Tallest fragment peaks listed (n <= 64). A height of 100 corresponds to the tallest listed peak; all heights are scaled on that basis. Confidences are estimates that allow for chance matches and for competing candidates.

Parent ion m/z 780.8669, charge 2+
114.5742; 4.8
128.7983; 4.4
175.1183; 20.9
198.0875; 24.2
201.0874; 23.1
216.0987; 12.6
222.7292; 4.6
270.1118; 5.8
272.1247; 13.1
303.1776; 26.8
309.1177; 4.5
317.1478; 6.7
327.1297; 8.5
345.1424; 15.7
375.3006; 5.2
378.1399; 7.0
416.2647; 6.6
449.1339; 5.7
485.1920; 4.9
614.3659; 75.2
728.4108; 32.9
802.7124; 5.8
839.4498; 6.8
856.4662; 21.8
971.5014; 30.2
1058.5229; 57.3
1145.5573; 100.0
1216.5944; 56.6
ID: GSAEASSDQNPTLQR [0.99]
Mods: none
Chemical formula: C61H101N21O27
Error: +1.1 ppm
Matched intensity: 92%
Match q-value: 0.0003
Source protein: Phenylalanine transporter (pheP, A0A144R831)
Protein's organism: Enterobacter cloacae
Observed mass: 1559.719 Da
Residues whose order the peaks leave open: G1-A3, P11-T12
Identified fragments:
114.5742; 4.8 n/a
128.7983; 4.4 n/a
175.1183; 20.9 y1
198.0875; 24.2 b3-H2O
201.0874; 23.1 internal-AE
216.0987; 12.6 b3
222.7292; 4.6 n/a
270.1118; 5.8 n/a
272.1247; 13.1 internal-AEA
303.1776; 26.8 y2
309.1177; 4.5 n/a
317.1478; 6.7 a4
327.1297; 8.5 b4-H2O
345.1424; 15.7 b4
375.3006; 5.2 n/a
378.1399; 7.0 n/a
416.2647; 6.6 y3
449.1339; 5.7 n/a
485.1920; 4.9 b6-H2O
614.3659; 75.2 y5
728.4108; 32.9 y6
802.7124; 5.8 n/a
839.4498; 6.8 y7-NH3
856.4662; 21.8 y7
971.5014; 30.2 y8
1058.5229; 57.3 y9
1145.5573; 100.0 y10
1216.5944; 56.6 y11

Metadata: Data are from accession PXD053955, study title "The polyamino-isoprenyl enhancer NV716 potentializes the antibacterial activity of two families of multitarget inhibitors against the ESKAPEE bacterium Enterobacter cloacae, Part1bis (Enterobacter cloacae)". The sample was taken from Enterobacter cloacae. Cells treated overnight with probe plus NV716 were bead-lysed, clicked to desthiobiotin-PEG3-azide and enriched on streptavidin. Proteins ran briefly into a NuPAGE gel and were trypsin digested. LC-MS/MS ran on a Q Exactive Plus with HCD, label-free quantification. Peptides were produced with trypsin as the protease. Spectrometer: Q Exactive Plus. Fragment m/z values are singly charged equivalents where a charge could be assigned, and as recorded otherwise.